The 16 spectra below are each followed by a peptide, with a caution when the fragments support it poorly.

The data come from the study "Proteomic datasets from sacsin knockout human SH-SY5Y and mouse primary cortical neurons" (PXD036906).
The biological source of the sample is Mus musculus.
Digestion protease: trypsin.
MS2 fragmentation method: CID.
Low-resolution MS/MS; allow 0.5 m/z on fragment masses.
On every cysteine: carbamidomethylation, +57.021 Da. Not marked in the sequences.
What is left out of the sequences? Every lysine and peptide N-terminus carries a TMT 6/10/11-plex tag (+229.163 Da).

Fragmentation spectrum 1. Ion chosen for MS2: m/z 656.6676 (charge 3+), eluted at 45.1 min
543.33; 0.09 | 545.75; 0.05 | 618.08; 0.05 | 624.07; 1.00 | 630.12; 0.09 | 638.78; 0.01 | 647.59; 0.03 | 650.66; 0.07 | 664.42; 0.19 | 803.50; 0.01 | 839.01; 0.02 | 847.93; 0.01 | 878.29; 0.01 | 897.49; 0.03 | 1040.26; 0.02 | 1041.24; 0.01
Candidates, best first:
1. AASPYSQRPAS(+79.97)PTAVR, 0.85
Species: Mus musculus; Residues the ladder does not order: A1-R8, P9-A10, P12-V15
Peaks accounted for: 543.33 is y5, 545.75 is b8²⁺, 624.07 is p-H3PO4³⁺, 630.12 is b10²⁺, 650.66 is p-H2O³⁺, 664.42 is b11-H3PO4²⁺, 897.49 is b15²⁺

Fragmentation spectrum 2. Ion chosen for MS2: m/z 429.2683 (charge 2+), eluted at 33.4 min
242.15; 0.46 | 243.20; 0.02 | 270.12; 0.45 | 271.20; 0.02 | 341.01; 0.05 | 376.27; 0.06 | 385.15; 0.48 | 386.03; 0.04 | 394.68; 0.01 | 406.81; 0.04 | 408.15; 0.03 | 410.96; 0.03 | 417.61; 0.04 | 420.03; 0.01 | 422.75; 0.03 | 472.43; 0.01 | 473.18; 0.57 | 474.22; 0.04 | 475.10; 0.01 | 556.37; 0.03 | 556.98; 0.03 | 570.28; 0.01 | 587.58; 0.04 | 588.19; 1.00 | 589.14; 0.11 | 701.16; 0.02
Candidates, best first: no reliable match

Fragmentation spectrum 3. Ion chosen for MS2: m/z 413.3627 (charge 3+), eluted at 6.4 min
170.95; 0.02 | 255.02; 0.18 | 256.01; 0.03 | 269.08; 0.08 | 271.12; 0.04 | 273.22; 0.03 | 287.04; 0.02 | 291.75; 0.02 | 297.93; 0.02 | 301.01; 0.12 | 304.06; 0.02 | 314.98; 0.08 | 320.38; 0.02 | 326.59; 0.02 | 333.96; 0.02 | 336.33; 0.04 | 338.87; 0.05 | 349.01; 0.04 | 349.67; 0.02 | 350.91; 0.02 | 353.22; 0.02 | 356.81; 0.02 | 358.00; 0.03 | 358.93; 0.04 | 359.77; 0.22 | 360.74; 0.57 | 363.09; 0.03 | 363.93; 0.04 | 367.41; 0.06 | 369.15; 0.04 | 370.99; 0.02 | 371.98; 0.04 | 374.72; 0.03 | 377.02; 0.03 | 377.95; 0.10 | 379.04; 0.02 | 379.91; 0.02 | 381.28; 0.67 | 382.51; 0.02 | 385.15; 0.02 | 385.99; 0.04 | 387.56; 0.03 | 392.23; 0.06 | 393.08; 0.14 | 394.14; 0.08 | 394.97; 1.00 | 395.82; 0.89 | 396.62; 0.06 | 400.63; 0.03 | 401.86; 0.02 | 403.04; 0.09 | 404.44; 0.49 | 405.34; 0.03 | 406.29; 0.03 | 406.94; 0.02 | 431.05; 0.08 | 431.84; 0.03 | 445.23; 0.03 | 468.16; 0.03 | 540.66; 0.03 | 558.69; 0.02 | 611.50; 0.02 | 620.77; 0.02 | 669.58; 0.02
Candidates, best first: no reliable match

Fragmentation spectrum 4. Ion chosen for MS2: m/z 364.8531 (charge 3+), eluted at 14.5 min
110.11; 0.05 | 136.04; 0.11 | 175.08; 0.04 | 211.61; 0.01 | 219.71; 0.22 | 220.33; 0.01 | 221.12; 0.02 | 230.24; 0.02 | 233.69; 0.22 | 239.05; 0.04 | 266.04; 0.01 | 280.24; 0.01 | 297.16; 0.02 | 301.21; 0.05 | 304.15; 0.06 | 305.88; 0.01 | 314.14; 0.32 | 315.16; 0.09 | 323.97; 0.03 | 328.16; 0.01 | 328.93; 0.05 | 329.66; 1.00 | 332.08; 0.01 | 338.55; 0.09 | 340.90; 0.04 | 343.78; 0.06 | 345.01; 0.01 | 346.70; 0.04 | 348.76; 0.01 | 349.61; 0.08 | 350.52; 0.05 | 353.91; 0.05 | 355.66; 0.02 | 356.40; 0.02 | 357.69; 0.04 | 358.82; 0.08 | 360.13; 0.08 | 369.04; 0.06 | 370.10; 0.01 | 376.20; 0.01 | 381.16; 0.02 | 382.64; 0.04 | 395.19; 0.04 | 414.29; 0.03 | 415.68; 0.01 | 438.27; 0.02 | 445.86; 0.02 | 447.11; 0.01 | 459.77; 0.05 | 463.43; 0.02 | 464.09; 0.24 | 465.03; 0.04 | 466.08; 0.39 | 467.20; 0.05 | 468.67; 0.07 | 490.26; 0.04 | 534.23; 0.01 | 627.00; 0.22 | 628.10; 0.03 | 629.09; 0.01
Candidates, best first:
1. M(+15.99)SYHPGR, 0.65
Peaks accounted for: 136.04 is imm Y, 175.08 is y1, 233.69 is y4²⁺, 314.14 is b3²⁺, 328.93 is y3, 382.64 is b4²⁺, 459.77 is b6²⁺, 464.09 is b2, 465.03 is b2+i, 466.08 is y4, 467.20 is y4+i, 627.00 is b3, 628.10 is b3+i

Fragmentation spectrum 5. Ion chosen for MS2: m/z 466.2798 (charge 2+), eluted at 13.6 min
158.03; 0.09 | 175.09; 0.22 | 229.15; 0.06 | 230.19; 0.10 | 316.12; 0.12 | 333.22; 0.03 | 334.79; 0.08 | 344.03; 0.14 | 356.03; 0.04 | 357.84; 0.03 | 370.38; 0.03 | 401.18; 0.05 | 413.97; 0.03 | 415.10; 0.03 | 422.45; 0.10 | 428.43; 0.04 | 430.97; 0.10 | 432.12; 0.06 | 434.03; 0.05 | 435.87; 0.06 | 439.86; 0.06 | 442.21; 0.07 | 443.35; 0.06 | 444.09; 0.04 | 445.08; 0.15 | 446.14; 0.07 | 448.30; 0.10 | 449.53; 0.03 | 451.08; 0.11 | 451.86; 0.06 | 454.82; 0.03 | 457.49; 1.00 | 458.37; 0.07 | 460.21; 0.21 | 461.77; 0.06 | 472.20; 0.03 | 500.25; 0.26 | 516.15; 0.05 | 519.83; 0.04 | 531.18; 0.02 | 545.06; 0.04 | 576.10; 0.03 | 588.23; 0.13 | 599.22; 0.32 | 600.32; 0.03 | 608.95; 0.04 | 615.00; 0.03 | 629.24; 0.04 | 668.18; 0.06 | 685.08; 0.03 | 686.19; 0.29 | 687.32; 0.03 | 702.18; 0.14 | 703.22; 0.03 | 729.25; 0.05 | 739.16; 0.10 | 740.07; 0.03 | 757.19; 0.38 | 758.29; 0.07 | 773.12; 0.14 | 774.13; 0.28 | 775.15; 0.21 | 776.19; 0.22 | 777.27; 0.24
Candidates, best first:
1. NGVVSAR, 0.80
Peaks accounted for: 158.03 is y1-NH3, 175.09 is y1, 316.12 is a1, 333.22 is y3, 344.03 is b1, 401.18 is b2, 415.10 is y4-NH3, 457.49 is p-H2O²⁺, 472.20 is a3, 500.25 is b3, 531.18 is y5, 588.23 is y6, 599.22 is b4, 600.32 is b4+i, 668.18 is b5-H2O, 686.19 is b5, 687.32 is b5+i, 739.16 is b6-H2O, 740.07 is b6-H2O+i, 757.19 is b6, 758.29 is b6+i

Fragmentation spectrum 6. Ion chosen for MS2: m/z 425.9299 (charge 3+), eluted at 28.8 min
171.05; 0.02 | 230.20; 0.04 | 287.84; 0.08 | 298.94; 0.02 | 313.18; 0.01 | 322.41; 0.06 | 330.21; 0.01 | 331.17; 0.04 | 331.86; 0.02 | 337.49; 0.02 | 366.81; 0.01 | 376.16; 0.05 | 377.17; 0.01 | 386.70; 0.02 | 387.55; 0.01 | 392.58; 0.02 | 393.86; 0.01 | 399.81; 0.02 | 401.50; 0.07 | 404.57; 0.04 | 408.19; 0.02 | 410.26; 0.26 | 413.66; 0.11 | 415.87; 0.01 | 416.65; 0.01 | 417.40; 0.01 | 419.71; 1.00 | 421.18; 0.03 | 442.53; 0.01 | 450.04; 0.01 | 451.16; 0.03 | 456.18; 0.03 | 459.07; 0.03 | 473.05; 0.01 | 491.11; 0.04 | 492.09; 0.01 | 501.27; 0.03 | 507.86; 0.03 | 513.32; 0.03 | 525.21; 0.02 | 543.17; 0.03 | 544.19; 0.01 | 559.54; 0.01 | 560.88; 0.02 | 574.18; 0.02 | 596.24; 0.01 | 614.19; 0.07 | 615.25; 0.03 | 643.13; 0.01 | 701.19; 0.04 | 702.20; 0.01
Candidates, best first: unidentified

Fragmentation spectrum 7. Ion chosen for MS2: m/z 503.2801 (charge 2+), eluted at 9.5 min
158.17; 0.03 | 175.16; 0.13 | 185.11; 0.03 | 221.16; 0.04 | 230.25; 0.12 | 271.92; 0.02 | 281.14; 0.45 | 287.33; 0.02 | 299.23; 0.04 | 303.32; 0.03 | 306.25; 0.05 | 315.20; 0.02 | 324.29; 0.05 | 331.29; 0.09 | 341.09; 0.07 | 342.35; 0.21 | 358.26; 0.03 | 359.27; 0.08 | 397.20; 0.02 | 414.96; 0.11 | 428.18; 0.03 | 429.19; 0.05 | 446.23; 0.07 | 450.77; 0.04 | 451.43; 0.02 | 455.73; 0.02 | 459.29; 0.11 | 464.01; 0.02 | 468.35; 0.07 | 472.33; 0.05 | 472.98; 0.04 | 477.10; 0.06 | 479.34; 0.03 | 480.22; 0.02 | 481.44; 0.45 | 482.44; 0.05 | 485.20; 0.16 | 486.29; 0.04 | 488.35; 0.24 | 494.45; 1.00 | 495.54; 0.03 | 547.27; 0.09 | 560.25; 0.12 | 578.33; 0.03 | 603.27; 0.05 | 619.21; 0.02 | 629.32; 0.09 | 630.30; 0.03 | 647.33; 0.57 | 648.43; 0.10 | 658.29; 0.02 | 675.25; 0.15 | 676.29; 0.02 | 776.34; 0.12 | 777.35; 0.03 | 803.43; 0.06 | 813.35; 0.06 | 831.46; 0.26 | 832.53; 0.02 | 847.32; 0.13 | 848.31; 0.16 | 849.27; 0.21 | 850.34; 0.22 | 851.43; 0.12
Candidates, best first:
1. TQTSPSR, 0.85
Species: Mus musculus; Residues the ladder does not order: P5-S6
Peaks accounted for: 158.17 is y1-NH3, 175.16 is y1, 303.32 is a1, 331.29 is b1, 359.27 is y3, 428.18 is y4-H2O, 429.19 is y4-NH3, 446.23 is y4, 459.29 is b2, 494.45 is p-H2O²⁺, 547.27 is y5, 560.25 is b3, 629.32 is b4-H2O, 647.33 is b4, 648.43 is b4+i, 658.29 is y6-NH3, 675.25 is y6, 676.29 is y6+i, 803.43 is a6, 813.35 is b6-H2O, 831.46 is b6, 832.53 is b6+i

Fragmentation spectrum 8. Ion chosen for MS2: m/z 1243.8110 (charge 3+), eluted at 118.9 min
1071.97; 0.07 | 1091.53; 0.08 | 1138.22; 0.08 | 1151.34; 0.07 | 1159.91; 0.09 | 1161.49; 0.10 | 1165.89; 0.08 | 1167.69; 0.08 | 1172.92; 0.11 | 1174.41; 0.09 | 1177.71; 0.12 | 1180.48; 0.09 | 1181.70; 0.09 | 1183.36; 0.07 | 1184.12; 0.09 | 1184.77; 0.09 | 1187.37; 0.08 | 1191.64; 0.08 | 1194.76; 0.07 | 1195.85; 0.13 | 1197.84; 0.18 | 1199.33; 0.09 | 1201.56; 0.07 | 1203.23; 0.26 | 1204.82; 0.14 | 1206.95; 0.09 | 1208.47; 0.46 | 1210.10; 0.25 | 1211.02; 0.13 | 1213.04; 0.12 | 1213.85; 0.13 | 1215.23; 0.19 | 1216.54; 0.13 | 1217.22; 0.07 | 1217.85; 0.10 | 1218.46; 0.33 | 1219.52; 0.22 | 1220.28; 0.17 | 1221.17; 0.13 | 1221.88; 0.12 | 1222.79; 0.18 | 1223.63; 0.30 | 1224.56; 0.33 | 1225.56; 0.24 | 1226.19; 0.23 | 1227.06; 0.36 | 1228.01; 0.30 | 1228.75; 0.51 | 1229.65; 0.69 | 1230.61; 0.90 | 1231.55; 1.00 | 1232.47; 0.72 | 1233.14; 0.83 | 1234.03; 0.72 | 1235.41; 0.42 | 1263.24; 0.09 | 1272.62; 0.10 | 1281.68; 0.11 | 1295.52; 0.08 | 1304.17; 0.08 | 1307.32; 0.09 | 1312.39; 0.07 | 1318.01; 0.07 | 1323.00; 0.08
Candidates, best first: unidentified

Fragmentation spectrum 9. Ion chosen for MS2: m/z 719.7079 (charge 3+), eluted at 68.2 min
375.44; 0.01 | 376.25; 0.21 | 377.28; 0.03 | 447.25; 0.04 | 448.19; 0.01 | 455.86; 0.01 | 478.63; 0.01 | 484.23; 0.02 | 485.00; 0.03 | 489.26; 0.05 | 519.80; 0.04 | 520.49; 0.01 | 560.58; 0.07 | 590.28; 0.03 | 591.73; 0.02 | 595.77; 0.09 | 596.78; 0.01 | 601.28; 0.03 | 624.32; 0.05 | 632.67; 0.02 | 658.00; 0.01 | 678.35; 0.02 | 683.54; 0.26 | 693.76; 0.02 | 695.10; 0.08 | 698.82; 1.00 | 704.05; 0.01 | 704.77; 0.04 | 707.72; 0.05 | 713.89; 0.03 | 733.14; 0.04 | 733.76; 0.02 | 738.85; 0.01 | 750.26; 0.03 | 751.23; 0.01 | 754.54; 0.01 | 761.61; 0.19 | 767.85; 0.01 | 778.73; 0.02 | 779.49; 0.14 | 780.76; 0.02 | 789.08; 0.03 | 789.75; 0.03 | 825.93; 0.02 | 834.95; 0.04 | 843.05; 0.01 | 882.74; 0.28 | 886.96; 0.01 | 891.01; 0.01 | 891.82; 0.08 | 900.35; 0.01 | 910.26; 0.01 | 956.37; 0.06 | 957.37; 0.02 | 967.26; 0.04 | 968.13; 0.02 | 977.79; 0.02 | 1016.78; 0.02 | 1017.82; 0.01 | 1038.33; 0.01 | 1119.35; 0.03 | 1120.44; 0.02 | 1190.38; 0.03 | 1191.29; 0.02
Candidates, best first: unidentified

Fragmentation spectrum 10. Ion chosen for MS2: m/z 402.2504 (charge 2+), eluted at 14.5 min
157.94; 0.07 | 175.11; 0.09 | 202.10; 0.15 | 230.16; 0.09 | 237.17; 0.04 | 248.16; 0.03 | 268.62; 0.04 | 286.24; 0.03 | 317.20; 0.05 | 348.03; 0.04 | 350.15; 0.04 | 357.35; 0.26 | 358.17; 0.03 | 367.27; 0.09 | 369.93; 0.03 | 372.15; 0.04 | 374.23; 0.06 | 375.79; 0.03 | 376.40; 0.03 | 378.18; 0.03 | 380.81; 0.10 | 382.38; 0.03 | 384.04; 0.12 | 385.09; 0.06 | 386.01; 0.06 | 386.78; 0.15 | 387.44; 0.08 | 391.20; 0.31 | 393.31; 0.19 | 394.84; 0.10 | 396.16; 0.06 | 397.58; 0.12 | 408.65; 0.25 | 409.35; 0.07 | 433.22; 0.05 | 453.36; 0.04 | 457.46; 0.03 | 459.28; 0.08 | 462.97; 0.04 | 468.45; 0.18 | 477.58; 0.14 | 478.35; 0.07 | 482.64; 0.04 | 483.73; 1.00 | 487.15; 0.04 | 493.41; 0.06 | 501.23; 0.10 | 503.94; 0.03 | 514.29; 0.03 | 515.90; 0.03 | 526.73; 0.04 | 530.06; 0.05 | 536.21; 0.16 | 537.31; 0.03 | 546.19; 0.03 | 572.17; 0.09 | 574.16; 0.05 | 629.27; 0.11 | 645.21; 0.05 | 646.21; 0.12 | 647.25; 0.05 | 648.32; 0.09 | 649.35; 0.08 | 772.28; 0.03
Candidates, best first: none found

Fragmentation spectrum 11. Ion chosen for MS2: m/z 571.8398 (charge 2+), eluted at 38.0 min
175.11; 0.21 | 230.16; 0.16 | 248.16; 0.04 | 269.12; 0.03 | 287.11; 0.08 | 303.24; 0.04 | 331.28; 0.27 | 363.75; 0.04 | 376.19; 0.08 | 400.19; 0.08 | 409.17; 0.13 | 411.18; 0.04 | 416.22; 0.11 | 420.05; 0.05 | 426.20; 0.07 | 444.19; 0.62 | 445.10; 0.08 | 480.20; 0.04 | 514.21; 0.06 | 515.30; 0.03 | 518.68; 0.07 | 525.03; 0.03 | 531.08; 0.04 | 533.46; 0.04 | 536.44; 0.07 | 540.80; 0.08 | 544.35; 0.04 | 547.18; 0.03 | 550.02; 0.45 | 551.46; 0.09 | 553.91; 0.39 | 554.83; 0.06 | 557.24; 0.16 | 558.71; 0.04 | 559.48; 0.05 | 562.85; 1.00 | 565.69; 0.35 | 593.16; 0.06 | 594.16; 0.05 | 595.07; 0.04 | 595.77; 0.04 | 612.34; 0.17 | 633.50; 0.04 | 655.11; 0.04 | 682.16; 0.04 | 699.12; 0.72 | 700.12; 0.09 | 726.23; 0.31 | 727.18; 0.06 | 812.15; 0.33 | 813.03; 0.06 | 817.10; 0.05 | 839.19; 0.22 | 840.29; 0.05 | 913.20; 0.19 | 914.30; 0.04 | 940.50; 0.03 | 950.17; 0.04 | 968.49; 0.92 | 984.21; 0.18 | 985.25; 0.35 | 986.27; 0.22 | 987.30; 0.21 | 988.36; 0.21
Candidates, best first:
1. TLPANLER, 0.80
Peaks accounted for: 175.11 is y1, 287.11 is y2-NH3, 303.24 is a1, 331.28 is b1, 400.19 is y3-NH3, 416.22 is a2, 426.20 is b2-H2O, 444.19 is b2, 445.10 is b2+i, 514.21 is y4-NH3, 531.08 is y4, 562.85 is p-H2O²⁺, 612.34 is b4, 682.16 is y6-NH3, 699.12 is y6, 700.12 is y6+i, 726.23 is b5, 727.18 is b5+i, 812.15 is y7, 813.03 is y7+i, 839.19 is b6, 840.29 is b6+i, 940.50 is a7, 968.49 is b7

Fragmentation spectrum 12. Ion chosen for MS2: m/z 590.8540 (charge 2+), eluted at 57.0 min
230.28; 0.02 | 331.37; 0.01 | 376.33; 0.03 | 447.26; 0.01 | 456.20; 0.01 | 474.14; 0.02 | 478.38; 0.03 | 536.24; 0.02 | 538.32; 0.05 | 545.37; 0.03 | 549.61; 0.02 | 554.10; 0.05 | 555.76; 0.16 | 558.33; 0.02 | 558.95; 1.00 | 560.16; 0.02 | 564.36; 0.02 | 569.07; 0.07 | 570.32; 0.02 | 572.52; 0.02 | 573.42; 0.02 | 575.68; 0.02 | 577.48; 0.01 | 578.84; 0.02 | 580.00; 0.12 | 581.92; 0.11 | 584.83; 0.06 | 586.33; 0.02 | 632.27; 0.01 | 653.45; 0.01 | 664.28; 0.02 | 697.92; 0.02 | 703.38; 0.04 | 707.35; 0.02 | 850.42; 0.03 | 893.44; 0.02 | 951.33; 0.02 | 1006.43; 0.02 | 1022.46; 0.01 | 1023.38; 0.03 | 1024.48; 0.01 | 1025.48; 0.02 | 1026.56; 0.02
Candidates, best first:
1. TTLSFARR, 0.70
Peaks accounted for: 545.37 is b3, 581.92 is p-H2O²⁺

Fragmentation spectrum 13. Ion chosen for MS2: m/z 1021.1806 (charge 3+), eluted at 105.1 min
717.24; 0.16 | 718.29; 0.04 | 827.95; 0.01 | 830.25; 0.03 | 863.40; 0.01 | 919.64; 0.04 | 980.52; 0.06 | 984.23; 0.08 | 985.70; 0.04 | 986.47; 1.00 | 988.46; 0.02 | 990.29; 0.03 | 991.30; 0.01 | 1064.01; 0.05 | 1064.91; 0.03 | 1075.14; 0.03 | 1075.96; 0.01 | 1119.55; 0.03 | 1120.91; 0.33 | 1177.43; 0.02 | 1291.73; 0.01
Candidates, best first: not identified

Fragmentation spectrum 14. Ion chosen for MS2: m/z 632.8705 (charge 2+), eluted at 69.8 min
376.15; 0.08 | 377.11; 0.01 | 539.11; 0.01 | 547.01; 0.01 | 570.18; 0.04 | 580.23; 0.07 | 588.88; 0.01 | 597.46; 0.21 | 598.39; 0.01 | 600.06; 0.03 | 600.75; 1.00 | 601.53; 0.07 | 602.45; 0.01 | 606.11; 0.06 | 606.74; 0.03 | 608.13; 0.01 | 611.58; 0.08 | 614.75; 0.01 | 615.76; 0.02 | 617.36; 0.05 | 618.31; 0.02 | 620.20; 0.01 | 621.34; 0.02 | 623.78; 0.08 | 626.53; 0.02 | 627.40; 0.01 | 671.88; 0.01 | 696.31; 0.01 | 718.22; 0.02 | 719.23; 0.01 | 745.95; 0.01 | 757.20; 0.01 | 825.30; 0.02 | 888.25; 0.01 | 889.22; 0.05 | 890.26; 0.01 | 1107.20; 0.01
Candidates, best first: none found

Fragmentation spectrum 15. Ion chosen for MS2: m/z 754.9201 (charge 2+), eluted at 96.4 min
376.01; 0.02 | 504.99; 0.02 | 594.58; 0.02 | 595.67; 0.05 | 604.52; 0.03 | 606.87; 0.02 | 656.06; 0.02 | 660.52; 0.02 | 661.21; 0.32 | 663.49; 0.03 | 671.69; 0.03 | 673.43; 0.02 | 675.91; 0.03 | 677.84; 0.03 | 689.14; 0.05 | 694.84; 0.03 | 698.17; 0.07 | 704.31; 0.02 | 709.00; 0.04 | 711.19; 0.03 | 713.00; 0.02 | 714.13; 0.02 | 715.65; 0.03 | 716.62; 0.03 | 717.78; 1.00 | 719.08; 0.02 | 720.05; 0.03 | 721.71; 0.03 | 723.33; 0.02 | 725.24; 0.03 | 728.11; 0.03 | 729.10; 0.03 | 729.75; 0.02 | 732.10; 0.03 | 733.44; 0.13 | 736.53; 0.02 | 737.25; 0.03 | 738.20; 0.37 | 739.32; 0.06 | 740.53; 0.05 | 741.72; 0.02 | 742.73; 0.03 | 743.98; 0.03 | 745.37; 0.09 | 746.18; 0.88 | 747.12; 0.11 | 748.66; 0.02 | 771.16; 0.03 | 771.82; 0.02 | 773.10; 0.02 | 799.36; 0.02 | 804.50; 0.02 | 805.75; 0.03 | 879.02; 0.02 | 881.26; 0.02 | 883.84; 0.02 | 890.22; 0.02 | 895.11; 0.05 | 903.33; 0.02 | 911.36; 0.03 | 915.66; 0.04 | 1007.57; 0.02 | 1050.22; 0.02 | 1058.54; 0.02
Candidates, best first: no confident match

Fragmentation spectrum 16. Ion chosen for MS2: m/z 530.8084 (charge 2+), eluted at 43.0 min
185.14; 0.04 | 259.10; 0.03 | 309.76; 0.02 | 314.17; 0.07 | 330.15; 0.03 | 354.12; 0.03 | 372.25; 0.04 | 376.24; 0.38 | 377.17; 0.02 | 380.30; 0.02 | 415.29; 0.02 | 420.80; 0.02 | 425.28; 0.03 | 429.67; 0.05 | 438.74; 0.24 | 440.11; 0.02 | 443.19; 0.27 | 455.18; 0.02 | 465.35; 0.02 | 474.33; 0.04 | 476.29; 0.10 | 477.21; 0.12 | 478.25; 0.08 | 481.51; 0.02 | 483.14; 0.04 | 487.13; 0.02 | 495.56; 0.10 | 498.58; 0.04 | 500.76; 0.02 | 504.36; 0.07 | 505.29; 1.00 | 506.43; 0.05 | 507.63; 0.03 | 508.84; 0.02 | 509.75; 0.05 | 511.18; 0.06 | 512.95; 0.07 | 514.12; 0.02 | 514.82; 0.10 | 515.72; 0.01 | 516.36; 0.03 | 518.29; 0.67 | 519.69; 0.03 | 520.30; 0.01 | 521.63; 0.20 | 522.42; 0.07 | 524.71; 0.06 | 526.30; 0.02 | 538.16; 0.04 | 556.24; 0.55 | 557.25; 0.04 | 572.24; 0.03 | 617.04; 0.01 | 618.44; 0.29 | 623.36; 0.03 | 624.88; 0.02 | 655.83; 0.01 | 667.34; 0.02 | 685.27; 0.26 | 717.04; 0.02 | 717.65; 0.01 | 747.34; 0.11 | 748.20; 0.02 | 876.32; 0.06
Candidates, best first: unknown